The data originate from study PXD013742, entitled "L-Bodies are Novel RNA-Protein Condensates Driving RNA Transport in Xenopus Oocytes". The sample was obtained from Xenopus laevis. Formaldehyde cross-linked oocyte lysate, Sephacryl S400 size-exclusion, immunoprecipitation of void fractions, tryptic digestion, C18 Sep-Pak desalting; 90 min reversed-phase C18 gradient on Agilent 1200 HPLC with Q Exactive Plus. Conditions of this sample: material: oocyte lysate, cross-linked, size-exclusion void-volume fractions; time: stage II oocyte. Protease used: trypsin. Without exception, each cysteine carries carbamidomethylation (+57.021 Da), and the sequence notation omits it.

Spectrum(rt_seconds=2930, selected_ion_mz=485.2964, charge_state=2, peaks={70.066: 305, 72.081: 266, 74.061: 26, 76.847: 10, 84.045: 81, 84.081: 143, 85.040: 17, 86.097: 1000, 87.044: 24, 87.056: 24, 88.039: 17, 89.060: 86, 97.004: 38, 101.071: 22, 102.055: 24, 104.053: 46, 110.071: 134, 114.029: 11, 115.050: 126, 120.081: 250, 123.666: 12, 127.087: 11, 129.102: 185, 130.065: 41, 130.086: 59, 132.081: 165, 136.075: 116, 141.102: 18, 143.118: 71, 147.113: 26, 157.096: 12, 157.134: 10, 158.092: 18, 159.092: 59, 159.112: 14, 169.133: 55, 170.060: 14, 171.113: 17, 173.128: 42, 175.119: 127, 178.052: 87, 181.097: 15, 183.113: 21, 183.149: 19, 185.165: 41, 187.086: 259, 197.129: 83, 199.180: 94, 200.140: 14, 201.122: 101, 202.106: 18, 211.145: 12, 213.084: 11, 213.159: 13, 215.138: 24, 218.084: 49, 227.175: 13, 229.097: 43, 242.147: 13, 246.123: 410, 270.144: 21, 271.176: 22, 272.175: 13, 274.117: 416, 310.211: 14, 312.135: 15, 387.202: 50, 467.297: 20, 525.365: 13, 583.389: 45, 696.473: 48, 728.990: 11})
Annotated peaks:
175.119,y1+
583.389,y5+
696.473,y6+
274.117,b2+
387.202,b3+
158.092,y1-NH3+
271.176,y2-NH3+
467.297,y4-NH3+
246.123,a2+
169.133,VP-CO internal
185.165,LV-CO internal
197.129,VP internal
213.159,LV internal
310.211,LVP internal
70.066,immonium P
72.081,immonium V
86.097,immonium L/I
159.092,immonium W
First choice: SWLVPVIR, fairly high
Monoisotopic mass: 968.5807 Da | Error: -2.6 ppm | Matched intensity: 52% | Bonds covered: 3 of 7 | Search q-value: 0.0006 | Order not fixed by the main ion series: S1-W2, V4-I7